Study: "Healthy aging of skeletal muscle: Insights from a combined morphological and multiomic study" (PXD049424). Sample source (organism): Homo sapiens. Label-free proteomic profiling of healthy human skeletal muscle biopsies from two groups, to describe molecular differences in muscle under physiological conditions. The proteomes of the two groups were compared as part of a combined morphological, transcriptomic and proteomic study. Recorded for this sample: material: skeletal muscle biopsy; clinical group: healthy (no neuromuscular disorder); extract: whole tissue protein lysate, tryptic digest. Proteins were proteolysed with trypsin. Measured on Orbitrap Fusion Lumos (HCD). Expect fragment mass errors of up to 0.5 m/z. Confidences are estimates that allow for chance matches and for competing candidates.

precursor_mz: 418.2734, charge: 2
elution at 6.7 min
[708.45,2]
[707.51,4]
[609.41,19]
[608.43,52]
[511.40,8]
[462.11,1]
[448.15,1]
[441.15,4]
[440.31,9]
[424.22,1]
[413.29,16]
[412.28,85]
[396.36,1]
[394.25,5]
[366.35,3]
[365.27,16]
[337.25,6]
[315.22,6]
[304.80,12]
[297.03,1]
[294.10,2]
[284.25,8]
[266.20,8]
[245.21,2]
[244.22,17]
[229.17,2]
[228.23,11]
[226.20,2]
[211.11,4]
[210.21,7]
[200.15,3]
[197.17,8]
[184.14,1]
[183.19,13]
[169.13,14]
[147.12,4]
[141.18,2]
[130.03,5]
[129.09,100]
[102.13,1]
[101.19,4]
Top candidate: KVPVPAPK (confidence 75%) or KVPVPPAK (confidence 15%)
More than one sequence is compatible with the scan.
Precursor neutral mass: 834.532 Da
Fragment annotation, taking the likeliest candidate:
101.19	a1
129.09	y1-18
147.12	y1
200.15	a2
210.21	b2-18
228.23	b2
244.22	y2
304.80	y6^2+
315.22	y3
394.25	y4-18
412.28	y4
413.29	y4 isotope
511.40	y5
608.43	y6
609.41	y6 isotope
707.51	y7
708.45	y7 isotope